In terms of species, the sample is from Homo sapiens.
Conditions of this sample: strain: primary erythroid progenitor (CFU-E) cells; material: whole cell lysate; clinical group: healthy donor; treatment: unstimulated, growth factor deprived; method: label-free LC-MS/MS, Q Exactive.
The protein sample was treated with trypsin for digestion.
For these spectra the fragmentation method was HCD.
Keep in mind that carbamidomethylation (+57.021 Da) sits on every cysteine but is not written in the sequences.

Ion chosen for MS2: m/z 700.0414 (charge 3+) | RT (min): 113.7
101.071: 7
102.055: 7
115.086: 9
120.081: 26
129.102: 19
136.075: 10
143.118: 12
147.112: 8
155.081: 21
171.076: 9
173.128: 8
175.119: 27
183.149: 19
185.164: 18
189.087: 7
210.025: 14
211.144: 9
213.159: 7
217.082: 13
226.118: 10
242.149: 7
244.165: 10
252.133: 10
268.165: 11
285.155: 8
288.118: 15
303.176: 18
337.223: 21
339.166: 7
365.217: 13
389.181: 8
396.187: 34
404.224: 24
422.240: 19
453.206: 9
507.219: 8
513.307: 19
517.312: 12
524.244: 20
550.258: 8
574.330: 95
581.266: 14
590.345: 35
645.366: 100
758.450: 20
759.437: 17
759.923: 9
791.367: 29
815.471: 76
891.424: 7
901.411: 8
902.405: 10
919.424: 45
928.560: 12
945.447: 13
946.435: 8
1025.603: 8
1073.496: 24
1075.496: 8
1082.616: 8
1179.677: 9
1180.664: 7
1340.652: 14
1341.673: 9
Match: (ac)-GSPGAQGPPGAPGPLGIAGITGAR
Match probability: 99%
Modified residues: acetylation on the N-terminus | Calculated mass: 2097.0967 Da | Share of listed intensity explained: 64% | Source protein: Collagen alpha-1(III) chain (COL3A1, P02461) | Residues: 933-956 | Order not fixed by the main ion series: G1-P9, G10-A11, P12-G13, G22-A23
Peak annotations: Q immonium 101.071 | internal PG 155.081 | y(1)+ 175.119 | internal PL-CO 183.149 | internal PL 211.144 | internal PGA 226.118 | internal GIA 242.149 | internal GPP 252.133 | internal GPL 268.165 | y(3)+ 303.176 | internal PGPL 365.217 | y(4)+ 404.224 | internal PGPLG 422.240 | y(11)++ 513.307 | y(5)+ 517.312 | y(6)+ 574.330 | y(13)++ 590.345 | y(7)+ 645.366 | y(8)+ 758.450 | b(9)+ 791.367 | y(9)+ 815.471 | a(11)+ 891.424 | b(11)-H2O+ 901.411 | b(11)-NH3+ 902.405 | b(11)+ 919.424 | y(10)+ 928.560 | y(11)+ 1025.603 | b(13)+ 1073.496 | y(13)+ 1179.677 | b(16)+ 1340.652